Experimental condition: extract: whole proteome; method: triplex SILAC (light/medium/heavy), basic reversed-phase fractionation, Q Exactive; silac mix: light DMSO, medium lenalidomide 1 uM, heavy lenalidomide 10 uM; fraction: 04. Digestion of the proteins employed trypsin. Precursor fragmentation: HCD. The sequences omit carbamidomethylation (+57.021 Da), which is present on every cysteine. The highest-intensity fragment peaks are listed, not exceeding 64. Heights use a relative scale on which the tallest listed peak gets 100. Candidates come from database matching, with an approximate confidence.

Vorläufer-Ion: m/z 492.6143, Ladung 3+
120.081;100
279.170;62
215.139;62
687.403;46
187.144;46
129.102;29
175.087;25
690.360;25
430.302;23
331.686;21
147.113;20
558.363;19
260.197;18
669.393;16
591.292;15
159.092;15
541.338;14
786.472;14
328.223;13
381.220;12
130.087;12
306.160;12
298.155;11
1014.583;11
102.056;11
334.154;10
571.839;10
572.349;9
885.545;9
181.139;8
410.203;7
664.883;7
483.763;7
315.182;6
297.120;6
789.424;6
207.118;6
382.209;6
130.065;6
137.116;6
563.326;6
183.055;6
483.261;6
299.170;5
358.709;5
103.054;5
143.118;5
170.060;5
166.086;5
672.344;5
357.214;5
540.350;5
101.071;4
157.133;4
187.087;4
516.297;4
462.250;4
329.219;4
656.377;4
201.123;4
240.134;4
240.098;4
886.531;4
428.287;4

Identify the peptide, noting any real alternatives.
FWKEVVEQGLLK
How sure: confident, 99%

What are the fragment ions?
y1: 147.11
y2: 260.20
y3++: 187.14
y4: 430.30
y5: 558.36
y6: 687.40
y7: 786.47
y8: 885.55
y9: 1014.58
y10++: 571.84
y11++: 664.88
b2: 334.15
b3: 462.25
b4: 591.29
b5: 690.36
b6: 789.42
y1-H2O: 129.10
y1-NH3: 130.09
y5-NH3: 541.34
y6-H2O: 669.39
y10-NH3++: 563.33
b5-H2O: 672.34
a2: 306.16
internal QGL: 299.17
internal WK: 315.18
internal KEV: 357.21
Q immonium: 101.07
E immonium: 102.06
F immonium: 120.08
W immonium: 159.09

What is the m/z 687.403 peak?
m/z 687.403 is assigned as y6, that is, the last 6 residues (EQGLLK), charge 1+.

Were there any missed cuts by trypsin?
Yes, 1; the enzyme did not cut after K3.